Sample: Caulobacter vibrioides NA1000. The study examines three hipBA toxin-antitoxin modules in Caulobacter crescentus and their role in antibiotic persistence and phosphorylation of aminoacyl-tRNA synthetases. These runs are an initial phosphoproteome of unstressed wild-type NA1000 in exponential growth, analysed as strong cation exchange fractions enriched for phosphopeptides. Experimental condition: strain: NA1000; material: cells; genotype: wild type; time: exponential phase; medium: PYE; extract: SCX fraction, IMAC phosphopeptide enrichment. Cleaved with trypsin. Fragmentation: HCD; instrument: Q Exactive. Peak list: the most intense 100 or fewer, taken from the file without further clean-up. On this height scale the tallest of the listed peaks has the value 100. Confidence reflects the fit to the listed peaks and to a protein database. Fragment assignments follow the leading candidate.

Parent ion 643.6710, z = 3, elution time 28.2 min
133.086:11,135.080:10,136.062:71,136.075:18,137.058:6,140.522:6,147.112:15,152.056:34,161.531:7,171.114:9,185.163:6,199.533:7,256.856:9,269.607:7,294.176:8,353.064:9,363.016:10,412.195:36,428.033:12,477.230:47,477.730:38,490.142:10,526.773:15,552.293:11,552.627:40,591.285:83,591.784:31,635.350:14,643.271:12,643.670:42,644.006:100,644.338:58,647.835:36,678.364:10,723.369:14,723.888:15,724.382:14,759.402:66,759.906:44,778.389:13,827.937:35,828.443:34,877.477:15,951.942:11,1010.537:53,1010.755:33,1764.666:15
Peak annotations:
y1	147.112
b3	412.195
b8++	477.230
b8++ iso1	477.730
b9++	526.773
y14+++	552.293
b10++	591.285
b10++ iso1	591.784
y5	635.350
prec+++	643.670
b11++	647.835
y12++	723.888
y13++	759.402
y13++ iso1	759.906
b13++	778.389
y14++	827.937
y14++ iso1	828.443
y7	877.477
Possible sequences:
1) (fo)-VFHAARQDVEIFNNLK [very likely]
Modifications: formylation on the N-terminus
Theoretical neutral mass: 1927.9904 Da
Error: +0.4 ppm
Backbone bonds with an ion: 9 of 15
From protein: Ribonuclease D (rnd, A0A0H3CAA2)
Observed mass: 1927.991 Da
Order not fixed by the main ion series: V1-F2, A5-D8, F12-N13, N14-L15